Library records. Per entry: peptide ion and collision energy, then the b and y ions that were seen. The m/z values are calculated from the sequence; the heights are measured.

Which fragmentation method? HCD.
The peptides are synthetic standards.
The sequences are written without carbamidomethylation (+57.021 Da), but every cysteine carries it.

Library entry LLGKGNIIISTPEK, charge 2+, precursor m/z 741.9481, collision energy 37
-----
147.113 = 20 y1
227.175 = 17 b2
276.155 = 12 y2
284.197 = 1 b3
373.208 = 100 y3
412.292 = 2 b4
469.313 = 5 b5
474.256 = 16 y4
561.288 = 25 y5
583.356 = 22 b6
600.353 = 6 y11 2+
628.864 = 9 y12 2+
674.372 = 24 y6
685.406 = 4 y13 2+
696.440 = 23 b7
787.456 = 24 y7
809.524 = 12 b8
900.540 = 7 y8
1014.583 = 5 y9
1071.604 = 31 y10
1256.721 = 12 y12
-----

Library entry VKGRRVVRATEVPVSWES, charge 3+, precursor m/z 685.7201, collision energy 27
-----
106.050 = 14 y1
235.092 = 24 y2
421.172 = 14 y3
626.883 = 24 b11 2+
676.418 = 62 b12 2+
704.325 = 19 y6
724.944 = 5 b13 2+
774.478 = 95 b14 2+
817.994 = 38 b15 2+
911.034 = 100 b16 2+
975.555 = 14 b17 2+
-----

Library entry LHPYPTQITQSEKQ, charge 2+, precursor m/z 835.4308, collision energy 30
-----
147.076 = 3 y1
251.150 = 100 b2
275.171 = 7 y2
348.203 = 3 b3
404.214 = 1 y3
491.246 = 3 y4
511.266 = 5 b4
580.301 = 12 y10 2+
619.305 = 3 y5
661.833 = 3 y11 2+
710.359 = 14 y12 2+
720.352 = 9 y6
778.889 = 6 y13 2+
833.436 = 4 y7
837.425 = 2 b7
950.509 = 3 b8
961.495 = 2 y8
1051.557 = 2 b9
1062.543 = 2 y9
1159.595 = 29 y10
1179.616 = 2 b10
1322.659 = 4 y11
1395.690 = 3 b12
1419.711 = 55 y12
-----

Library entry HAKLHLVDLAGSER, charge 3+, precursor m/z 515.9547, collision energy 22
-----
175.119 = 5 y1
209.103 = 11 b2
294.174 = 18 b5 2+
316.672 = 1 y6 2+
350.716 = 84 b6 2+
391.194 = 4 y3
400.250 = 100 b7 2+
423.719 = 2 y8 2+
448.215 = 43 y4
450.282 = 3 b4
457.764 = 55 b8 2+
480.261 = 5 y9 2+
514.306 = 72 b9 2+
519.252 = 49 y5
548.791 = 5 y10 2+
549.825 = 65 b10 2+
578.335 = 6 b11 2+
587.341 = 10 b5
605.333 = 3 y11 2+
621.851 = 2 b12 2+
632.336 = 26 y6
669.380 = 17 y12 2+
686.373 = 6 b13 2+
700.425 = 1 b6
704.899 = 22 y13 2+
747.363 = 63 y7
846.432 = 34 y8
914.521 = 1 b8
959.516 = 7 y9
-----